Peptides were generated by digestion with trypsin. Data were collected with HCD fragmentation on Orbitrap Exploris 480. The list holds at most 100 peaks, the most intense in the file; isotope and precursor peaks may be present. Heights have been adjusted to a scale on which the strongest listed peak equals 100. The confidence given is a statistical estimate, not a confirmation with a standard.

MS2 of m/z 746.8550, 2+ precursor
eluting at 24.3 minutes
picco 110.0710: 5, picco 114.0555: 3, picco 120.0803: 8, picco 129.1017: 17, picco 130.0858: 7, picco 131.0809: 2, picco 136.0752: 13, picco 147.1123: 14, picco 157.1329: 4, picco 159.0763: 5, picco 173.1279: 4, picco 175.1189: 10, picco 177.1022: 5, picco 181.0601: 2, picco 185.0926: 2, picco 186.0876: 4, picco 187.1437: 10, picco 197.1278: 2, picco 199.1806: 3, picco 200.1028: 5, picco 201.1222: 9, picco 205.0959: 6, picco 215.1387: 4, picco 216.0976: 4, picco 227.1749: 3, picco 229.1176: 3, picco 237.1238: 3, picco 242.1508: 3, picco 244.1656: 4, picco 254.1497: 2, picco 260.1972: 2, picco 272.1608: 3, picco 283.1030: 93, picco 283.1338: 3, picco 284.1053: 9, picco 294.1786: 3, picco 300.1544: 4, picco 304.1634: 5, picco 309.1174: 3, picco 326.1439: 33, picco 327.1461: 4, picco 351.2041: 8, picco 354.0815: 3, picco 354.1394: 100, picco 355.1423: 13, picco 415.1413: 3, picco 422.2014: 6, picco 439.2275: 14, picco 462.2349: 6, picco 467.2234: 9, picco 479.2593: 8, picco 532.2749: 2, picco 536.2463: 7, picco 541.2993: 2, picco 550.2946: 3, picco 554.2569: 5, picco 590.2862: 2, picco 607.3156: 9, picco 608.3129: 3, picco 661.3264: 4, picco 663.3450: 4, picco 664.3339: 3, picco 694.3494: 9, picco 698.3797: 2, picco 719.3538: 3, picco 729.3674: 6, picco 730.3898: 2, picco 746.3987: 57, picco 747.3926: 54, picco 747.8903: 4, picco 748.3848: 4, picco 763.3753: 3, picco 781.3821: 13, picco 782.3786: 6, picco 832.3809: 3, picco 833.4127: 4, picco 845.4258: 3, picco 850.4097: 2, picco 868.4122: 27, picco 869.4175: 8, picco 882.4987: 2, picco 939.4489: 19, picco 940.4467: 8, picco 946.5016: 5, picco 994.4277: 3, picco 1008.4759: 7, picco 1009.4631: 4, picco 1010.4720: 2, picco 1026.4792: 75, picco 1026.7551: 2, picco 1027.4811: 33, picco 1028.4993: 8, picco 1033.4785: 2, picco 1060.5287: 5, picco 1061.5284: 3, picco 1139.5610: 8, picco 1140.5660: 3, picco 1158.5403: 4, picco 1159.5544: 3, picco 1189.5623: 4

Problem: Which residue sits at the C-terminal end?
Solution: Lysine [K].

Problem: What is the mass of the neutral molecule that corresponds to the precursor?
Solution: With 1.00728 as the proton mass, (m/z − 1.00728) × 2 = 1491.695 Da.

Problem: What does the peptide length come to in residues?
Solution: 16 residues long.

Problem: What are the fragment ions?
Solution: {"120.0803": "F immonium", "129.1017": "y1-H2O", "130.0858": "y1-NH3", "131.0809": "internal-SA-CO", "147.1123": "y1", "159.0763": "internal-SA", "173.1279": "internal-IS-CO", "177.1022": "internal-GF-CO", "186.0876": "internal-NA", "200.1028": "internal-AQ", "201.1222": "internal-IS", "205.0959": "internal-GF", "216.0976": "internal-SGA", "254.1497": "internal-AIS-H2O", "272.1608": "internal-AIS", "283.1030": "b3", "284.1053": "b3 M+1", "294.1786": "y2", "326.1439": "a4", "327.1461": "a4 M+1", "351.2041": "y3", "354.1394": "b4", "355.1423": "b4 M+1", "439.2275": "a5", "462.2349": "y4-NH3", "467.2234": "b5", "479.2593": "y4", "536.2463": "b6-H2O", "550.2946": "y5", "554.2569": "b6", "590.2862": "y6-NH3", "607.3156": "y6", "694.3494": "y7", "763.3753": "y8-H2O", "781.3821": "y8", "782.3786": "y8 M+1", "850.4097": "y9-H2O", "868.4122": "y9", "869.4175": "y9 M+1", "939.4489": "y10", "940.4467": "y10 M+1", "1008.4759": "y11-H2O", "1009.4631": "y11-NH3", "1010.4720": "y11-NH3 M+1", "1026.4792": "y11", "1027.4811": "y11 M+1", "1139.5610": "y12", "1140.5660": "y12 M+1"}

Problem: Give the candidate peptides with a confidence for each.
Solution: (-17.03)-QGNAISASSSGAQGFK (0.99)

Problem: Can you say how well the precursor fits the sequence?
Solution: m/z calculated: 746.8550. Resulting error: 0.0 ppm.

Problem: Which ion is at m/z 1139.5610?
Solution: You are looking at y12 at m/z 1139.5610, which corresponds to the last 12 residues (ISASSSGAQGFK), charge 1+.

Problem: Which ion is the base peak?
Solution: m/z 354.1394 is b4: the first 4 residues (QGNA), charge 1+.

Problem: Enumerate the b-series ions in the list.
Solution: b3, b4, b5 and b6.